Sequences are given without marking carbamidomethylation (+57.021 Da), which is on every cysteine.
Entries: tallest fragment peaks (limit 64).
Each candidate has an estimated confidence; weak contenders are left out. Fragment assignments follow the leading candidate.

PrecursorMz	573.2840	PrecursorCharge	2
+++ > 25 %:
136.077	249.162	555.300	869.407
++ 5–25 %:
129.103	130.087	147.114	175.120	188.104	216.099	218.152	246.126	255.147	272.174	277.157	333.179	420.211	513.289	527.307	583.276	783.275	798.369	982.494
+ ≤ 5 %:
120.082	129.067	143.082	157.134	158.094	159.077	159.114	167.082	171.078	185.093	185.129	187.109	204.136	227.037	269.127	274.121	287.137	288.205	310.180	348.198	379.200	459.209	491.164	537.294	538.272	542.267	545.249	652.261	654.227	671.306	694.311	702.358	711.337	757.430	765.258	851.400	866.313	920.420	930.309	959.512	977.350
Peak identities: 147.114: y1 | 218.152: y2 | 333.179: y3 | 420.211: y4 | 583.276: y5 | 711.337: y6 | 798.369: y7 | 869.407: y8 | 982.494: y9 | 277.157: b2 | 348.198: b3 | 129.103: y1-H2O | 130.087: y1-NH3 | 694.311: y6-NH3 | 851.400: y8-H2O | 249.162: a2 | 157.134: int. LA-CO | 159.077: int. AS | 185.129: int. LA | 188.104: int. SQ-CO | 216.099: int. SQ | 269.127: int. ASQ-H2O | 287.137: int. ASQ | 136.077: Imm-Y
Putative IDs:
1. YLASQYSDAK 0.90
Modified residues: none
Chemical formula: C51H76N12O18
Calculated monoisotopic mass: 1144.5401 Da
Precursor mass error: +11.7 ppm
Share of listed intensity explained: 64%
Taxon: Bombyx mori
Residues the ladder does not order: none

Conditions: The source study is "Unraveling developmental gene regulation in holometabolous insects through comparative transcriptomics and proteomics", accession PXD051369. The biological material was derived from Bombyx mori. Recorded for this sample: material: whole animal; time: egg, freshly laid (white); stage: egg. Protease: trypsin. Fragmentation: HCD; instrument: Orbitrap Exploris 480.